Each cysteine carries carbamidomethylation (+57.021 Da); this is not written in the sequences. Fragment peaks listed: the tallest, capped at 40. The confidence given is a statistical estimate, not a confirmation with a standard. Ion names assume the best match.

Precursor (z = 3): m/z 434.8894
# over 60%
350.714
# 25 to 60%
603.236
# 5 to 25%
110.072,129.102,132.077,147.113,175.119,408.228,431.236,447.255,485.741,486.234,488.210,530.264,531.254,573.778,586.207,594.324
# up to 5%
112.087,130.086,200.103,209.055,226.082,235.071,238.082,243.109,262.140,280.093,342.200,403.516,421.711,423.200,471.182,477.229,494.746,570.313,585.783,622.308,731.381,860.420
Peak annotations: 112.087 (R-NH3 immonium), 175.119 (y1+), 342.200 (y5-NH3++), 350.714 (y5++), 408.228 (y6++), 431.236 (y3+), 471.182 (b4-NH3+), 488.210 (b4+), 530.264 (y8++), 570.313 (y4-NH3+), 573.778 (y9++), 586.207 (b5-NH3+), 603.236 (b5+)
Best hit: RSEDDLRQQR
Estimated confidence: 99%
Modified residues: none | Intensity explained: 61% | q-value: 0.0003 | Protein's organism: Homo sapiens | Neutral mass: 1301.646 Da

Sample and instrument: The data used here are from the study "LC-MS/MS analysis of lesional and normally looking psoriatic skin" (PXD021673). Species: Homo sapiens. Enzyme used for proteolysis: trypsin. Tandem mass spectra were obtained on Q Exactive by means of HCD fragmentation.